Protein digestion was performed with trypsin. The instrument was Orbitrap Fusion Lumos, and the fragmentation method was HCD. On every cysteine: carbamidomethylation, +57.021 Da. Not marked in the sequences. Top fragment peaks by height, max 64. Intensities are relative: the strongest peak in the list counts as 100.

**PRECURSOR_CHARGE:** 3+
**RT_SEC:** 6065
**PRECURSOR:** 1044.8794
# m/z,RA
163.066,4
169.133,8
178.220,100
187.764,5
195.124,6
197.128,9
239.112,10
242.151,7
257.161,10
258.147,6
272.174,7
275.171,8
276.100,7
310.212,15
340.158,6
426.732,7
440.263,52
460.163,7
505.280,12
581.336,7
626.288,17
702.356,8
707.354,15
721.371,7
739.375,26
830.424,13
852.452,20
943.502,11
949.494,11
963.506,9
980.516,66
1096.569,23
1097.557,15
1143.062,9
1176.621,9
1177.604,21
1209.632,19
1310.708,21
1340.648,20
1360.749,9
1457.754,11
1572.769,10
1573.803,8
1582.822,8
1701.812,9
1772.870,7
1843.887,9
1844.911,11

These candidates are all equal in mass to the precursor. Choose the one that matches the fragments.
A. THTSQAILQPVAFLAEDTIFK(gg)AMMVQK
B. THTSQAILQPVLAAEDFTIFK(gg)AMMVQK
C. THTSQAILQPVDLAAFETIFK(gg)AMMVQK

The answer is B, THTSQAILQPVLAAEDFTIFK(gg)AMMVQK.

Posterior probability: 99%
Marked peaks:
980.516: b9
739.375: b7
1096.569: y8
1310.708: y10
852.452: b8
1209.632: y9
626.288: b6
310.212: int. PVL
707.354: y6
505.280: y4
949.494: y7
1457.754: y11
1572.769: y12
239.112: b2
257.161: y2-H2O
1176.621: b11
1843.887: y15
963.506: b9-NH3
1701.812: y13
197.128: int. PV
1360.749: b13
169.133: int. PV-CO
275.171: y2
721.371: b7-H2O
1772.870: y14
426.732: b8++
340.158: b3
258.147: y2-NH3